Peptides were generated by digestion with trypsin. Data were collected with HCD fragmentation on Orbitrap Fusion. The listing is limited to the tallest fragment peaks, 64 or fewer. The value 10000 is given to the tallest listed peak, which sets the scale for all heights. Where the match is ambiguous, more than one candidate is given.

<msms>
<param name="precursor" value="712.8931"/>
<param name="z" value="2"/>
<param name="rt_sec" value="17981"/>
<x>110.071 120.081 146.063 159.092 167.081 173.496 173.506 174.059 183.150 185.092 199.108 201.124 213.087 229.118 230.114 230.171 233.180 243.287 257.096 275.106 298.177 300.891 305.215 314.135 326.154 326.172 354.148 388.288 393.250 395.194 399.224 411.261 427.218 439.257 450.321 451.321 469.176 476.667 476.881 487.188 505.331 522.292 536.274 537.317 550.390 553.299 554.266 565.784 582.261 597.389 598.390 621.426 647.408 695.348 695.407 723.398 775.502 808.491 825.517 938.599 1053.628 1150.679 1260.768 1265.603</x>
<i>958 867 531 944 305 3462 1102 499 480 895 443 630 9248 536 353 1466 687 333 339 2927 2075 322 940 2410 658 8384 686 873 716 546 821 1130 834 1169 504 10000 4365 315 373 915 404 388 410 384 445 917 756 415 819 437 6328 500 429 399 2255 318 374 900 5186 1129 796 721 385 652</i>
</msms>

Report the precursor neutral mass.
The value is 1423.772 Da, the product of (m/z − 1.00728) and 2.

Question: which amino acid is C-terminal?
Lysine, i.e. K.

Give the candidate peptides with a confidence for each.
{"[Acetyl]-MTPDLLNFK[TMTpro]": "99%"}

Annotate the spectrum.
451.321 -> y1, 598.390 -> y2, 825.517 -> y4, 938.599 -> y5, 1053.628 -> y6, 1150.679 -> y7, 174.059 -> b1, 275.106 -> b2, 487.188 -> b4, 695.407 -> y3-NH3, 808.491 -> y4-NH3, 257.096 -> b2-H2O, 354.148 -> b3-H2O, 469.176 -> b4-H2O, 582.261 -> b5-H2O, 695.348 -> b6-H2O, 146.063 -> a1, 185.092 -> internal PD-CO, 199.108 -> internal TP, 201.124 -> internal DL-CO, 213.087 -> internal PD, 229.118 -> internal DL, 314.135 -> internal TPD, 326.172 -> internal PDL, 427.218 -> internal TPDL, 439.257 -> internal PDLL, 553.299 -> internal PDLLN, 120.081 -> immonium F, 305.215 -> tag ion

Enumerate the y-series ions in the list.
y1, y2, y4, y5, y6 and y7.